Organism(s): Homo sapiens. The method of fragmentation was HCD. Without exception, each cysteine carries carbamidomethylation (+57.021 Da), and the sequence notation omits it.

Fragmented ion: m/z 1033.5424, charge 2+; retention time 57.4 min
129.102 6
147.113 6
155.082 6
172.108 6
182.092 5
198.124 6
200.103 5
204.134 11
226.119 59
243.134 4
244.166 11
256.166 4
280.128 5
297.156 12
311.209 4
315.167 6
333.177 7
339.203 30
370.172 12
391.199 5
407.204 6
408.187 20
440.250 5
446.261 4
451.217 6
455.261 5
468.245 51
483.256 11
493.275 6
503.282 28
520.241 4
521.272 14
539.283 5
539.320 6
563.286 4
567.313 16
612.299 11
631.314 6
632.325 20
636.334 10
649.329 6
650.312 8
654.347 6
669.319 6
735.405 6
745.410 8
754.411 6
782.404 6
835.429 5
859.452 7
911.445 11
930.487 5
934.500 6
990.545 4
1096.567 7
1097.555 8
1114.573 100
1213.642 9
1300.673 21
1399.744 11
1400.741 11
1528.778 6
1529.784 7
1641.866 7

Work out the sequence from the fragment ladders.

The 2+ precursor at m/z 1033.5424 corresponds to a neutral mass of 2065.070 Da.

Here is the y series, read from the C-terminus and starting from water plus a proton (19.018):
y1 147.113: +128.095 = K
y2 204.134: +57.021 = G
y3 333.177: +129.043 = E
y4 446.261: +113.084 = L/I
y5 503.282: +57.021 = G
y6 632.325: +129.043 = E
y7 745.410: +113.085 = L/I
y8 859.452: +114.042 = N
y9 930.487: +71.035 = A
y11 1114.573: +184.086 = a gap consistent with P + S
y12 1213.642: +99.069 = V
y13 1300.673: +87.031 = S
y14 1399.744: +99.071 = V
y15 1528.778: +129.034 = E
y16 1641.866: +113.088 = L/I
Mass difference, last y ion to MH+: 424.21 = an open gap

We read the b series from the N-terminus, starting from a proton (1.007):
b2 200.103: +199.096 = a gap consistent with A + Q
b3 297.156: +97.053 = P

b 297.156 plus y 1641.866 differs from the neutral mass plus two protons by 128.06 = Q

Putting the steps together: [199.096 Da]PQLEVSV[184.086 Da]ANLEGLEGK. This is not a full sequence. Leu and Ile weigh the same, so both are written L.

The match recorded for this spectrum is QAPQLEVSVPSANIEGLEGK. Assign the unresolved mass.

QA weighs 199.096, for the gap of 199.096.
PS weighs 184.085, for the gap of 184.086.
Peptide mass: 2065.069 Da (calculated).

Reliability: very strong
Peak assignments: 129.10 y1-H2O, 147.11 y1, 172.11 a2, 182.09 b2-H2O, 198.12 int PQ-CO, 200.10 b2, 204.13 y2, 226.12 int PQ, 243.13 int LE, 280.13 b3-NH3, 297.16 b3, 315.17 y3-H2O, 333.18 y3, 339.20 int PQL, 370.17 int PSAN, 407.20 b4-H2O, 408.19 b4-NH3, 446.26 y4, 468.25 int PQLE, 483.26 int PSANI, 503.28 y5, 521.27 b5-NH3, 567.31 int PQLEV, 612.30 int PSANIE, 632.33 y6, 649.33 b6-H2O, 650.31 b6-NH3, 654.35 int PQLEVS, 745.41 y7, 835.43 b8-H2O, 859.45 y8, 930.49 y9, 934.50 b9-H2O, 1096.57 y11-H2O, 1097.56 y11-NH3, 1114.57 y11, 1213.64 y12, 1300.67 y13, 1399.74 y14, 1400.74 y14 13C, 1528.78 y15, 1529.78 y15 13C, 1641.87 y16